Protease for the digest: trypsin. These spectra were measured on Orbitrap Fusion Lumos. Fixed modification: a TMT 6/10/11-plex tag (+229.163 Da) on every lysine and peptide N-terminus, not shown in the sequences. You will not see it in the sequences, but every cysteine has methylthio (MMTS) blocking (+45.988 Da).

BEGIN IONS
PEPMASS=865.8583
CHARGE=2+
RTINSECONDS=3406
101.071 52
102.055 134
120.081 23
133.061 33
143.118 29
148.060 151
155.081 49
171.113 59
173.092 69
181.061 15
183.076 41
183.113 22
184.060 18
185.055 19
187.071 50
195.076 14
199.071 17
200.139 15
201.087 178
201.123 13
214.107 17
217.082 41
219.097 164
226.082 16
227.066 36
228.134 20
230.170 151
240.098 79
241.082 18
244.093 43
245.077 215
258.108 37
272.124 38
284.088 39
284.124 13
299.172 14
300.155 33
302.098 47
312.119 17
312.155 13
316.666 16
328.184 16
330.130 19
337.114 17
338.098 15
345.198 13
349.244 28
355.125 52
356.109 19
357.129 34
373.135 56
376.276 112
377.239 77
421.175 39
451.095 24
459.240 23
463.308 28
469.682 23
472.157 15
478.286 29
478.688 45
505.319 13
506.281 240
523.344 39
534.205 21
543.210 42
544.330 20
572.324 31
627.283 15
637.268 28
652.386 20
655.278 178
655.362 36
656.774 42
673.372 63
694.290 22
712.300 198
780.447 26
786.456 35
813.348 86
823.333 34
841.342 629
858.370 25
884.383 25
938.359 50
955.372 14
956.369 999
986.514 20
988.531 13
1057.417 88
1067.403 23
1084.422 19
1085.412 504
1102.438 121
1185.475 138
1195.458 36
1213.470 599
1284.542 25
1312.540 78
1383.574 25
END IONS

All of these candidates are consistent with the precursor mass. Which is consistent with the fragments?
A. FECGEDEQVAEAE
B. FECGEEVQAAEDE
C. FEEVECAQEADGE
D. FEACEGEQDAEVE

Answer: A (FECGEDEQVAEAE). Counting the matched b and y ions gives 12 for A, 7 for B, 3 for C and 3 for D.

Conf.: 99%
Marked peaks:
  101.071 Q immonium
  102.055 E immonium
  120.081 F immonium
  143.118 internal-VA-CO
  148.060 y1
  171.113 internal-VA
  187.071 internal-GE
  200.139 internal-QV-CO
  201.087 y2-H2O
  217.082 internal-ED-CO
  219.097 y2
  227.066 internal-ED-H2O
  228.134 internal-QV
  230.170 cleaved tag
  240.098 internal-EQ-H2O
  245.077 internal-ED
  258.108 internal-EQ
  272.124 internal-AEA
  284.088 internal-GED-H2O
  299.172 internal-QVA
  300.155 internal-VAE
  302.098 internal-GED
  330.130 y3-H2O
  349.244 a1
  355.125 internal-DEQ-H2O
  373.135 internal-DEQ
  377.239 b1
  451.095 internal-CGED
  478.286 a2
  506.281 b2
  627.283 a3
  637.268 b3-H2O
  655.278 b3
  694.290 b4-H2O
  712.300 b4
  813.348 a5
  823.333 b5-H2O
  841.342 b5
  938.359 b6-H2O
  956.369 b6
  1057.417 a7
  1067.403 b7-H2O
  1085.412 b7
  1185.475 a8
  1195.458 b8-H2O
  1213.470 b8
  1284.542 a9
  1312.540 b9
  1383.574 b10